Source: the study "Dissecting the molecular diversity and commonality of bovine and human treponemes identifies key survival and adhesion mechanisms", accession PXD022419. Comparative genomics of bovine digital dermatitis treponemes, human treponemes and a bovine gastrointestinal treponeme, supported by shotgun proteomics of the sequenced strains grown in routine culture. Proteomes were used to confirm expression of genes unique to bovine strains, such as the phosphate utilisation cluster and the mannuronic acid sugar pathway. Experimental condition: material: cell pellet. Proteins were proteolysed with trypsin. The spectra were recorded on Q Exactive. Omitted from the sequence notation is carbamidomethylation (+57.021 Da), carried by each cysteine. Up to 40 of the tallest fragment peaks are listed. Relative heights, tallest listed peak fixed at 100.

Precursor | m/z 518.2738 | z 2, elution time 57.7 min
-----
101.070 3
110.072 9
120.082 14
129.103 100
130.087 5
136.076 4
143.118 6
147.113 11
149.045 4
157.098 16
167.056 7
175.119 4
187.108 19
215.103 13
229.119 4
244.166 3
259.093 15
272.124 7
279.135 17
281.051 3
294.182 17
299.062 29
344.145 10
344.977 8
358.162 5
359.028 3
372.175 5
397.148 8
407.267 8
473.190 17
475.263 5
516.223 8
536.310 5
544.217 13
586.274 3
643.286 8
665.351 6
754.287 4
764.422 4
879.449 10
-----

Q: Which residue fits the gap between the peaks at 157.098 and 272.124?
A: Difference 115.026, in line with aspartate (D) (residue mass 115.027).

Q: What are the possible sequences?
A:
- GVDVEELFK (confidence 0.99)

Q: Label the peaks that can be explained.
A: 129.103 is a2, 187.108 is int(VD-CO), 473.190 is int(DVEE), 294.182 is y2, 157.098 is b2, 259.093 is int(EE), 120.082 is imm F, 215.103 is int(VD), 147.113 is y1, 879.449 is y7, 344.145 is int(DVE), 407.267 is y3, 272.124 is b3, 665.351 is y5, 536.310 is y4, 130.087 is y1-NH3, 372.175 is int(EEL), 358.162 is int(VEE), 229.119 is int(VE), 764.422 is y6

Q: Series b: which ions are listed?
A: b2 and b3.

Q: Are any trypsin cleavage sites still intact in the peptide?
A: None were missed.

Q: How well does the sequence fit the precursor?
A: The m/z should be 518.2715 in theory, so the error is +4.5 ppm.

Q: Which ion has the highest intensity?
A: m/z 129.103 is labelled a2, which refers to the first 2 residues (GV), charge 1+, minus CO.